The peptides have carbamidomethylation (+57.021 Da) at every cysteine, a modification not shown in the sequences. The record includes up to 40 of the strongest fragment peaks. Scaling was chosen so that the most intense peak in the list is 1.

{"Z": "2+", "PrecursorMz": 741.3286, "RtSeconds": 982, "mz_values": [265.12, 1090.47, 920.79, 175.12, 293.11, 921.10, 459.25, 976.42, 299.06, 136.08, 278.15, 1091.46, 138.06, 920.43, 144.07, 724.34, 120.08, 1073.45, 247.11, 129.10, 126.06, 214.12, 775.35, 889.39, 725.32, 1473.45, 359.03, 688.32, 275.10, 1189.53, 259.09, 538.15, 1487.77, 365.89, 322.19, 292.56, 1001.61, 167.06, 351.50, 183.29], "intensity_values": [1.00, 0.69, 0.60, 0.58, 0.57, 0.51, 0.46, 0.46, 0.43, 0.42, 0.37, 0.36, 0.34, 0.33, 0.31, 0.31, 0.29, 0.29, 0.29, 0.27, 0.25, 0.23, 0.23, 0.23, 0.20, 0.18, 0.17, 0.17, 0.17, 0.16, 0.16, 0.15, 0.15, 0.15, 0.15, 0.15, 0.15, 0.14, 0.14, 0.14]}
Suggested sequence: EYVNSNSNDHFR
Probability: 0.99
Modified residues: none | Matched intensity: 47% | Backbone bonds with an ion: 9 of 11 | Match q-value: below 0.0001 | Precursor neutral mass: 1480.643 Da
Annotated peaks:
175.12	y1
322.19	y2
459.25	y3
688.32	y5
775.35	y6
889.39	y7
976.42	y8
1090.47	y9
1189.53	y10
293.11	b2
275.10	b2-H2O
265.12	a2
214.12	int. VN
120.08	imm(F)
136.08	imm(Y)

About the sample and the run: Proteins were digested with trypsin. Peptides were fragmented with HCD.